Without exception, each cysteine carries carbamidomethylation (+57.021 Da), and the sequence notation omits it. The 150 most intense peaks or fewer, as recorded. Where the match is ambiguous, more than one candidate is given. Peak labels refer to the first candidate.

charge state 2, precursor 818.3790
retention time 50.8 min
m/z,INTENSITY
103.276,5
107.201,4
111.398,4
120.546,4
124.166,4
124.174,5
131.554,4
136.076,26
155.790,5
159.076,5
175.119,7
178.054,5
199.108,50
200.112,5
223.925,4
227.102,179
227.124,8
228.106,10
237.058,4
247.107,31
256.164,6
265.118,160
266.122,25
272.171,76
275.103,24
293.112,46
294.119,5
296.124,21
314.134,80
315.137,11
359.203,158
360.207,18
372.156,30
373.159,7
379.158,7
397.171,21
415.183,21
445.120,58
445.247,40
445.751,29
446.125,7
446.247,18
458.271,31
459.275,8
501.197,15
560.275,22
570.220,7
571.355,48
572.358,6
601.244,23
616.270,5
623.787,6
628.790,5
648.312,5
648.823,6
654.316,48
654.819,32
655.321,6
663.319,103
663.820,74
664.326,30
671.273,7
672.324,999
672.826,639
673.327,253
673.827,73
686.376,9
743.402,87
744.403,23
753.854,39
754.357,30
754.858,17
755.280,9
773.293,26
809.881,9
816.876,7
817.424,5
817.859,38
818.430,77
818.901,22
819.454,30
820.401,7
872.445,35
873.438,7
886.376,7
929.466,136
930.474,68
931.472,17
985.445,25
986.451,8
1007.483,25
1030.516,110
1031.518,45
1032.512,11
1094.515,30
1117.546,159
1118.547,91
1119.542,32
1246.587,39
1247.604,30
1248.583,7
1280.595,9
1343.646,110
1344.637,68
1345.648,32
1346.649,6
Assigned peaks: 136.076 = Y immonium; 159.076 = internal-TG; 175.119 = y1+; 199.108 = internal-PE-CO; 200.112 = internal-PE-CO 13C; 227.102 = internal-PE; 228.106 = internal-PE 13C; 265.118 = a2+; 266.122 = a2+ 13C; 272.171 = y2+; 275.103 = b2-H2O+; 293.112 = b2+; 294.119 = b2+ 13C; 296.124 = internal-PES-H2O; 314.134 = internal-PES; 315.137 = internal-PES 13C; 359.203 = y3+; 360.207 = y3+ 13C; 372.156 = b3-H2O+; 373.159 = b3-H2O+ 13C; 415.183 = internal-PEST; 458.271 = y4+; 459.275 = y4+ 13C; 501.197 = b4-H2O+; 571.355 = y5+; 572.358 = y5+ 13C; 601.244 = internal-PESTGE; 663.319 = y13-H2O++; 663.820 = y13-H2O++ 13C; 664.326 = y13-H2O++ 13C2; 672.324 = y13++; 672.826 = y13++ 13C; 673.327 = y13++ 13C2; 673.827 = y13++ 13C3; 686.376 = y6+; 743.402 = y7+; 744.403 = y7+ 13C; 753.854 = y14++; 754.357 = y14++ 13C; 754.858 = y14++ 13C2; 872.445 = y8+; 929.466 = y9+; 930.474 = y9+ 13C; 931.472 = y9+ 13C2; 1030.516 = y10+; 1031.518 = y10+ 13C; 1117.546 = y11+; 1118.547 = y11+ 13C; 1119.542 = y11+ 13C2; 1246.587 = y12+; 1343.646 = y13+
ID: EYPESTGEGDLVSPR
Reliability: confident, 99%
Precursor error: +0.6 ppm
Matched intensity: 82%
Cleavages seen: 14 of 14
Organism: Rattus norvegicus
Measured neutral mass: 1634.743 Da

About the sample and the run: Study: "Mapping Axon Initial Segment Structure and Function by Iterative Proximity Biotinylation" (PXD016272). Origin (species): Rattus norvegicus. The sample: strain: Sprague-Dawley; material: primary hippocampal neurons; extract: streptavidin pull-down of biotinylated proteins. The proteins had been digested by trypsin. Fragmentation was done with HCD.